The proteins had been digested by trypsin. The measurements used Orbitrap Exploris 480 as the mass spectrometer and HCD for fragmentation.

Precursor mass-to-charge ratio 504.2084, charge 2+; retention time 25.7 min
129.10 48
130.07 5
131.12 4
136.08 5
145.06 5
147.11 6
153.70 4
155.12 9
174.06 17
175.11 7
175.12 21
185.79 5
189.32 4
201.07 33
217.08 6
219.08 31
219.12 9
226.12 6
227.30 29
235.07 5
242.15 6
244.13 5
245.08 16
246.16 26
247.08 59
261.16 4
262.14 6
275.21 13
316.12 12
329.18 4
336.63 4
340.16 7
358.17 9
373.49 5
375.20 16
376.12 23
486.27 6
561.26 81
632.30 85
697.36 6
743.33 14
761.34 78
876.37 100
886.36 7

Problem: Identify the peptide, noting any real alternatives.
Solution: MDEAGEEAR (firm)

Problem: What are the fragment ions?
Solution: 175.12 y1; 246.16 y2; 375.20 y3; 561.26 y5; 632.30 y6; 761.34 y7; 876.37 y8; 247.08 b2; 376.12 b3; 358.17 y3-17; 743.33 y7-18; 219.08 a2; 217.08 internal DE-28; 245.08 internal DE; 316.12 internal DEA

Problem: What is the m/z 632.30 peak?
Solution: The ion at m/z 632.30 is y6, corresponding to the last 6 residues (AGEEAR), charge 1+.

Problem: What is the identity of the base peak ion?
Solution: The peak at m/z 876.37 belongs to y8, i.e. the last 8 residues (DEAGEEAR), charge 1+.